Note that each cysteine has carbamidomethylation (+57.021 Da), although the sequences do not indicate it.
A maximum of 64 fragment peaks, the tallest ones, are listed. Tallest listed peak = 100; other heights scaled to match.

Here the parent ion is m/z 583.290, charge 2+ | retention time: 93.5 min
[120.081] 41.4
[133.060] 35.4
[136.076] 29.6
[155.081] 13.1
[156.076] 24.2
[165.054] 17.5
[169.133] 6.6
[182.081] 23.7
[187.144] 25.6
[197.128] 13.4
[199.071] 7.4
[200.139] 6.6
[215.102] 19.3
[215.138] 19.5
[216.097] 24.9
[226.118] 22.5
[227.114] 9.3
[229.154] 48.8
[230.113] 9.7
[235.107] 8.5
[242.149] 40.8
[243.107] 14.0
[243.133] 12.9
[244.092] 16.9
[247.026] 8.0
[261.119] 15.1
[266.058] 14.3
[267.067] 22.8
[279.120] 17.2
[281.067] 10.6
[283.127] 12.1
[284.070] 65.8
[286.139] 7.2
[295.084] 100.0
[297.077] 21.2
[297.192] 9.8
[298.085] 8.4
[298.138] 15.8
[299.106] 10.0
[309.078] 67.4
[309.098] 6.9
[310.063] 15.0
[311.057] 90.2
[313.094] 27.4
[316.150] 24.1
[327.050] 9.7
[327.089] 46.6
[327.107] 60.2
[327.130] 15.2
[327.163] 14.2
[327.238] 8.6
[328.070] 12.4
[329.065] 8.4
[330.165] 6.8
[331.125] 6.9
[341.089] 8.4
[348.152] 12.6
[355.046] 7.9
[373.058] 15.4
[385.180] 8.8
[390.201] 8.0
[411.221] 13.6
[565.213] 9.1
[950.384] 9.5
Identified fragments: 133.060 (y(1) +N); 261.119 (y(2) +Q); 348.152 (y(3) +S); 215.102 (b(2) +VD); 316.150 (b(3) +T); 243.107 (y(2)-H2O); 244.092 (y(2)-NH3); 331.125 (y(3)-NH3); 298.138 (b(3)-H2O); 411.221 (b(4)-H2O); 120.081 (imm(F))
Best hit: VDTILEFSQN
Match confidence: 80%
Observed mass: 1164.565 Da

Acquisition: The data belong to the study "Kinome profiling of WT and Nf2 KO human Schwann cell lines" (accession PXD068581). Species: Homo sapiens. Kinome profiling of an immortalized human Schwann cell line (02.3 2lambda) comparing a control line with three NF2 knockout clones generated by CRISPR-Cas9, to find kinases altered by NF2 loss in schwannoma models. Kinases were enriched by multiplexed inhibitor beads and measured by LC-MS/MS. Recorded for this sample: strain: hTERT ipn02.3 2lambda Schwann cell line; material: cultured Schwann cells; genotype: NF2 knockout; clone: NF2 knockout clone 3; medium: DMEM with 10% fetal bovine serum; extract: multiplexed kinase inhibitor bead (MIB) enrichment. Digestion protease: trypsin. Run on Q Exactive HF, fragmented with HCD.